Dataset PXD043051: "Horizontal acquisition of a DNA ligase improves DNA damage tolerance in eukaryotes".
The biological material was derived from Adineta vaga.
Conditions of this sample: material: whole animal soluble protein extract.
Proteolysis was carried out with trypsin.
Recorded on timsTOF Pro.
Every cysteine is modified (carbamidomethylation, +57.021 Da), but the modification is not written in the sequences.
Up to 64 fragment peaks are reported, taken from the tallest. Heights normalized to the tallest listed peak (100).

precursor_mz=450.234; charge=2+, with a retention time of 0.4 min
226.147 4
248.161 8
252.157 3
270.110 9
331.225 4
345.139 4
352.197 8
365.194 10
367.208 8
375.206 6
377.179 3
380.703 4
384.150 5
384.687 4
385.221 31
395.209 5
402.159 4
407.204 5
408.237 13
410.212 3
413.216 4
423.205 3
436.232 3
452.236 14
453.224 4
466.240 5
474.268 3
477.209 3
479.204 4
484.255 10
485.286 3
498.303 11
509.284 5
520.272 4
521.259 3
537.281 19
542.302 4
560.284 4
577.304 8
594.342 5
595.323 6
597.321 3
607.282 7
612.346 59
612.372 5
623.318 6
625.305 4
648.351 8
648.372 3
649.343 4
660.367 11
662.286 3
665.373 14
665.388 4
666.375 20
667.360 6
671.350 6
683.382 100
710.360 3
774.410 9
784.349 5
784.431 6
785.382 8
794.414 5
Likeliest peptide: DTANIHTK (99%)
Modifications: none
Calculated monoisotopic mass: 898.4508 Da
Bond coverage: 7 of 7
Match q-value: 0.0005
Identified fragments: 248.161 y2, 270.110 b3-H2O, 352.197 int. IHT, 365.194 int. NIH, 367.208 y3-H2O, 377.179 b7^2+, 384.150 b4-H2O, 385.221 y3, 402.159 b4, 436.232 int. ANIH, 466.240 int. NIHT, 498.303 y4, 594.342 y5-H2O, 595.323 y5-NH3, 612.346 y5, 665.373 y6-H2O, 683.382 y6, 784.431 y7